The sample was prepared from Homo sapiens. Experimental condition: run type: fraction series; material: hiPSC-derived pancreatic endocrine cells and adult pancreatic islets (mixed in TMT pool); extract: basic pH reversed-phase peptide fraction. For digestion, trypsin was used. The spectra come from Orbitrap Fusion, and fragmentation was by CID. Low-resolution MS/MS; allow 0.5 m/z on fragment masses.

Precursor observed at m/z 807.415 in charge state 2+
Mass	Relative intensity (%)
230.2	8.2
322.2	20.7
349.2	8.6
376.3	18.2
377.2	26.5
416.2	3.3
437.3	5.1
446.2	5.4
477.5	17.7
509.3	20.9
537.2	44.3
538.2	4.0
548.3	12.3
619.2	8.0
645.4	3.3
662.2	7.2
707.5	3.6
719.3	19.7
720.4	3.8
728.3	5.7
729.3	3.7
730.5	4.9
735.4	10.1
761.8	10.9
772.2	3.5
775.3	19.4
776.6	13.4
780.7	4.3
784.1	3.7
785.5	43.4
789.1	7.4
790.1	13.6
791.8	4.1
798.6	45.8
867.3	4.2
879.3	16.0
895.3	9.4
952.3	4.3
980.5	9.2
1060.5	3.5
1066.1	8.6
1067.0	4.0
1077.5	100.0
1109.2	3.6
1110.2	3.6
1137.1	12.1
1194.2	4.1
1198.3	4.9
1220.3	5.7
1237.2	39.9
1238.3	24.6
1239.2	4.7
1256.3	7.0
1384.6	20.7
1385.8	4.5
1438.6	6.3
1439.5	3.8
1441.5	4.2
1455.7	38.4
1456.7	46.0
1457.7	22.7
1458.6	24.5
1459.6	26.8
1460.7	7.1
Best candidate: [TMT6plex]-FC[Carbamidomethyl]PTC[Carbamidomethyl]GNATK[TMT6plex] - secure
Explained intensity: 51% | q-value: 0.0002
Peaks accounted for:
376.3  y1+
477.5  y2+
548.3  y3+
662.2  y4+
719.3  y5+
879.3  y6+
980.5  y7+
1077.5  y8+
1237.2  y9+
619.2  y9++
377.2  b1+
537.2  b2+
735.4  b4+
895.3  b5+
952.3  b6+
645.4  y4-NH3+
1060.5  y8-NH3+
349.2  a1+
509.3  a2+
707.5  a4+
867.3  a5+
798.6  parent-H2O++
538.2  b2+ isotope
720.4  y5+ isotope
1238.3  y9+ isotope